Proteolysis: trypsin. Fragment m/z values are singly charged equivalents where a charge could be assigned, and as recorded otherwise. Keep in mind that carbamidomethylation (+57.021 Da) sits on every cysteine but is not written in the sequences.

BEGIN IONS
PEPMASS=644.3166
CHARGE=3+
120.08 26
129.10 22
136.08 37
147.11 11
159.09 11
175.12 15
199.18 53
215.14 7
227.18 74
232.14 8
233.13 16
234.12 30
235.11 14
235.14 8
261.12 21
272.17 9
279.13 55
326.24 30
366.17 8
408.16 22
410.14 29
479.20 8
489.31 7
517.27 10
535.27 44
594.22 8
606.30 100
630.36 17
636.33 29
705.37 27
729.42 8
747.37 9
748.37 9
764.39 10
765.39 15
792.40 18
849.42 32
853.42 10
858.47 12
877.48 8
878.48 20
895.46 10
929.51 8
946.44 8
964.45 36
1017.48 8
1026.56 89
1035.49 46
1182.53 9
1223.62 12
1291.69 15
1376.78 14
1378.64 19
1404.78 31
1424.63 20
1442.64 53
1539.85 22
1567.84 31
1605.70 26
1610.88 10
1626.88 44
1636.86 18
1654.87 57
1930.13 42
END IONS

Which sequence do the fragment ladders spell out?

The precursor at m/z 644.3166 with charge 3+ has a neutral mass of 1929.928 Da.

The y ladder begins at 19.018 (water plus a proton) and is read from the C-terminus:
y1 175.12: +156.10 = R
y? 535.27: +360.15 = an unresolved gap
y? 606.30: +71.03 = A
y? 705.37: +99.07 = V
y? 792.40: +87.03 = S
y? 849.42: +57.02 = G
y? 964.45: +115.03 = perhaps D
y? 1035.49: +71.04 = A
y? 1182.53: +147.04 = M(+15.99)
y? 1442.64: +260.11 = a gap that fits L/I + M(+15.99), or P + Y (order open)
y? 1605.70: +163.06 = Y
Difference between MH+ and the last y ion: 325.24 = an unresolved gap

b ladder (N-terminus first), start = proton (1.007):
b2 227.18: +226.17 = perhaps L/I + L/I
b3 326.24: +99.06 = V
b4 489.31: +163.07 = Y

Putting the steps together: <gap 226.17>VY<gap 260.11>M[+15.9949]A<gap 115.03>GSVA<gap 360.15>R. This is not a full sequence.

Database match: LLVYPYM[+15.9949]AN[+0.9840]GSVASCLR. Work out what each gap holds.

226.17 = LL (calculated 226.168)
260.11 = PY (calculated 260.116)
115.03 = N[+0.9840] (calculated 115.027)
360.15 = SC[+57.0215]L (calculated 360.147)
Total: 1929.933 Da calculated, 1929.928 Da from the precursor.

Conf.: 98%
Fragment assignments: 136.08 [imm. Y]; 175.12 [y(1)]; 199.18 [a(2)]; 227.18 [b(2)]; 233.13 [internal-YP-CO]; 261.12 [internal-YP]; 326.24 [b(3)]; 408.16 [internal-PYM[+15.9949]]; 479.20 [internal-PYM[+15.9949]A]; 489.31 [b(4)]; 535.27 [y(4)]; 594.22 [internal-PYM[+15.9949]AN[+0.9840]]; 606.30 [y(5)]; 705.37 [y(6)]; 792.40 [y(7)]; 849.42 [y(8)]; 946.44 [y(9)-H2O]; 964.45 [y(9)]; 1017.48 [y(10)-H2O]; 1035.49 [y(10)]; 1182.53 [y(11)]; 1378.64 [y(13)-CH4SO]; 1424.63 [y(13)-H2O]; 1442.64 [y(13)]; 1605.70 [y(14)]